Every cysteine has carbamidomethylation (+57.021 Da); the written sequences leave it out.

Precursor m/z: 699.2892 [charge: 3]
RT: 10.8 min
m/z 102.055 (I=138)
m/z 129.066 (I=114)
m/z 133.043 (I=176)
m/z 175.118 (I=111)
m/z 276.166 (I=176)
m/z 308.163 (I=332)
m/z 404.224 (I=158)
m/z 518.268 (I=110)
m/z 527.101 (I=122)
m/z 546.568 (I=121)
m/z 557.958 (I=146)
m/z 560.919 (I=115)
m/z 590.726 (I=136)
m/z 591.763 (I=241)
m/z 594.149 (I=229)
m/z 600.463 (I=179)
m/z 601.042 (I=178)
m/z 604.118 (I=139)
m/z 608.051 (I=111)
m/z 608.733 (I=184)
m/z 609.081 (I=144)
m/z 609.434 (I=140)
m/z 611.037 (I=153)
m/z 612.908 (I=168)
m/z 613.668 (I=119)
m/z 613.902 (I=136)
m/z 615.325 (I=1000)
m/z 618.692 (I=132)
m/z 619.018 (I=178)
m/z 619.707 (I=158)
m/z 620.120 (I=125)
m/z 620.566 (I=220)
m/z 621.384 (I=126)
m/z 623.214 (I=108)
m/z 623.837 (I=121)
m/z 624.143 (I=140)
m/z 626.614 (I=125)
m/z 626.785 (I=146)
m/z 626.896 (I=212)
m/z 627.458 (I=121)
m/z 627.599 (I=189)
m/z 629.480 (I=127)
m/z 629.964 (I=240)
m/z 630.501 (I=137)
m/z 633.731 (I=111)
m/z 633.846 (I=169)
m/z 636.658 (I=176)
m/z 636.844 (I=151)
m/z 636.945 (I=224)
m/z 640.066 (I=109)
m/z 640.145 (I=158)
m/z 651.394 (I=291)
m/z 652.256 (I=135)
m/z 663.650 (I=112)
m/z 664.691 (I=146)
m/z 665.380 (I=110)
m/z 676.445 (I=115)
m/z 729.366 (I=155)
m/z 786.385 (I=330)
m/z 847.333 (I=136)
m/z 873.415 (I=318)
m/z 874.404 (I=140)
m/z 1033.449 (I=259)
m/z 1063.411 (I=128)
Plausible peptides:
- GAEKDDSGSSECSGNPNQTR: 0.99
Molecular formula: C78H126N28O38S | Precursor mass error: -2.4 ppm | Explained intensity: 31% | Measured neutral mass: 2094.846 Da
Peak labels:
102.055  immonium E
129.066  b2
133.043  immonium C(cam)
175.118  y1
276.166  y2
308.163  y5^2
404.224  y3
518.268  y4
615.325  y5
729.366  y6
786.385  y7
873.415  y8
1033.449  y9
1063.411  b11

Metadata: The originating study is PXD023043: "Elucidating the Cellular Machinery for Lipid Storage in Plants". The sample material stems from Nicotiana benthamiana. Experimental condition: material: leaf GFP affinity capture eluate; extract: GFP-Trap pull-down, in-gel trypsin digest. The peptides result from digestion with trypsin. Data were collected on Q Exactive.